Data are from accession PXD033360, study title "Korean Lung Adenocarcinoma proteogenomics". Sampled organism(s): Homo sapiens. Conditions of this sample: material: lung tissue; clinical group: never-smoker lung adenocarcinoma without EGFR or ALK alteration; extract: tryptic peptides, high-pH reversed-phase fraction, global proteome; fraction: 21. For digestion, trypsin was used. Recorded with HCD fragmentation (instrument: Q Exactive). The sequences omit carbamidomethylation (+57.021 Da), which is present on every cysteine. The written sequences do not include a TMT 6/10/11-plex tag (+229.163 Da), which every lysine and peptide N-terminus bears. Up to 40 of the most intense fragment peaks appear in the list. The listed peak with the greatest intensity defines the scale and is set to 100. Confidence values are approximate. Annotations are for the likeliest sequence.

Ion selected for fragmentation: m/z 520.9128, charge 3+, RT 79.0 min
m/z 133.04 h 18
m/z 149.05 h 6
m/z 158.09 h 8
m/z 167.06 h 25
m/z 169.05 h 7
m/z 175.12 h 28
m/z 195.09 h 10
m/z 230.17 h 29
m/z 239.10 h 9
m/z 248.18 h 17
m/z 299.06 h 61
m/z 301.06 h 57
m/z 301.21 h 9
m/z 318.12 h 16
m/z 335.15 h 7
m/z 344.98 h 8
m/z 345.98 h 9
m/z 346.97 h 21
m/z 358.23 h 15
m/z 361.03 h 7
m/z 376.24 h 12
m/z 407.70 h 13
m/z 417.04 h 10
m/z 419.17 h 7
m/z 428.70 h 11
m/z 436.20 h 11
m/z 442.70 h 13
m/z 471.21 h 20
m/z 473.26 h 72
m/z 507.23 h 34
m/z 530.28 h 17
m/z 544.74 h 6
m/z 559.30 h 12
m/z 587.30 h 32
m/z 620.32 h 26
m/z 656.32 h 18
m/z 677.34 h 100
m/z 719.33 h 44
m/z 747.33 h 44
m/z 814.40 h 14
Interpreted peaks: y_1 +R = 175.12; y_2 +C = 335.15; y_3 +T = 436.20; y_4 +A = 507.23; y_5 +L = 620.32; y_6 +G = 677.34; y_7 +H = 814.40; y_7(2+) = 407.70; y_10(2+) +GGC = 544.74; b_1 +A = 301.21; b_2 +G = 358.23; b_3 +N(deam) = 473.26; b_4 +G = 530.28; b_5 +G = 587.30; b_6 +C = 747.33; b_7(2+) +H = 442.70; b_8(2+) +G = 471.21; y_1-NH3 = 158.09; y_2-NH3 = 318.12; y_3-NH3 = 419.17; a_5 = 559.30; a_6 = 719.33; internal-HG = 195.09; C(cam) immonium = 133.04; tag ion = 230.17
Call: AGN(deam)GGCHGLATCR
Probability correct: 99%
Mods: deamidation on N3 | Calculated mass: 1559.7136 Da | Error: +1.9 ppm | Backbone bonds with an ion: 12 of 12 | Protein: Stabilin-1 (STAB1, Q9NY15) | Organism: Homo sapiens | Observed mass: 1559.717 Da | Order not fixed by the main ion series: none